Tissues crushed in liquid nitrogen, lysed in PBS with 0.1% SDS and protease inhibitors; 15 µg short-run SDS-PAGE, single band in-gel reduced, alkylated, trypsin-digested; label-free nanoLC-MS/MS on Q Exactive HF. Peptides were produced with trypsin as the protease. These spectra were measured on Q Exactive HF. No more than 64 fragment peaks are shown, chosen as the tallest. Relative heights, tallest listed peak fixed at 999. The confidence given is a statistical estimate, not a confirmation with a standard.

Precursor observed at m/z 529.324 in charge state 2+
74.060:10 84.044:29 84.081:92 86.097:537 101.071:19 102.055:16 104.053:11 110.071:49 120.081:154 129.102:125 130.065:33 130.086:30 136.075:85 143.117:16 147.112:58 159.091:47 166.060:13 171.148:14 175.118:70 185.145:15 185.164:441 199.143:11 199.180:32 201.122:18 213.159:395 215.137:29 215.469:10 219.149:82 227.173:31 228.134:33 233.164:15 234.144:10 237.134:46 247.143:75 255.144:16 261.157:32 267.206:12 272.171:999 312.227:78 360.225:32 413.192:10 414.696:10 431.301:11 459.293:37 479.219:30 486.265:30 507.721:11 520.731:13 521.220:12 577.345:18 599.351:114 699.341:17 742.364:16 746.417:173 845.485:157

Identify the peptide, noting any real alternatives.
LVVFLVDPR
Probability correct: 99%
Could also be: none

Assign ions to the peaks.
y1	175.12
y2	272.17
y4	486.27
y5	599.35
y6	746.42
y7	845.49
b2	213.16
b3	312.23
b4	459.29
y2-NH3	255.14
a2	185.16
a4	431.30
int. VV-CO	171.15
int. VV	199.14
int. VF-CO	219.15
int. FL-CO	233.16
int. VF	247.14
int. FL	261.16
int. VFL	360.23
Imm-L/I	86.10
Imm-F	120.08

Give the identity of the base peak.
The annotation at m/z 272.171 is y2, which stands for the last 2 residues (PR), charge 1+.

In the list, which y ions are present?
y1, y2, y4, y5, y6 and y7.

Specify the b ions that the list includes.
b2, b3 and b4.

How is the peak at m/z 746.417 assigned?
At m/z 746.417: y6, corresponding to the last 6 residues (FLVDPR), charge 1+.